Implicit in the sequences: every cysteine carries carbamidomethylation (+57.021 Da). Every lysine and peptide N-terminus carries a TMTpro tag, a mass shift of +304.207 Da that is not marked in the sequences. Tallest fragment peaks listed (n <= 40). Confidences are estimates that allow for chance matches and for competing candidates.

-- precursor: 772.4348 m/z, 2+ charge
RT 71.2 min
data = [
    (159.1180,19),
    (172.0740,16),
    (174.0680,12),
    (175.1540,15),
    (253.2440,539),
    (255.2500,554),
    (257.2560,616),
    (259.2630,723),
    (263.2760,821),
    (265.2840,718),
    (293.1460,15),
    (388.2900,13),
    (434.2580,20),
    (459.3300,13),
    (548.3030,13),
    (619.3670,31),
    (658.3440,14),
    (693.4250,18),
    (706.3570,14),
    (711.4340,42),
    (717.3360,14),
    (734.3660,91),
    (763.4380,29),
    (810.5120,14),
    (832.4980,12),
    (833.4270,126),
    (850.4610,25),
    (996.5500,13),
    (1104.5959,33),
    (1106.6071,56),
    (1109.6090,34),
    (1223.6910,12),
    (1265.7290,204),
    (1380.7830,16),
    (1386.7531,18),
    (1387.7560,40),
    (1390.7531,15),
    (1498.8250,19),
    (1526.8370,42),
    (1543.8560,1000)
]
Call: ENGEVKPY (75%)
Peak annotations: b1 (434.2580) | b2 (548.3030) | y3-H2O (693.4250) | y3 (711.4340) | b4-NH3 (717.3360) | b4 (734.3660) | prec-H2O++ (763.4380) | y4 (810.5120) | b5 (833.4270) | y6 (996.5500) | b6 (1265.7290) | prec (1543.8560)

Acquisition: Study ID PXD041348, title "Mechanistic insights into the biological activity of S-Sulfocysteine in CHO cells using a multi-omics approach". The sample comes from Cricetulus griseus. The sample: run type: fraction series; strain: CHO-K1 GS; material: cells; extract: tryptic peptides, high pH reversed-phase fraction; fraction: fraction 2. Proteolysis: trypsin. The measurements were made on timsTOF Pro.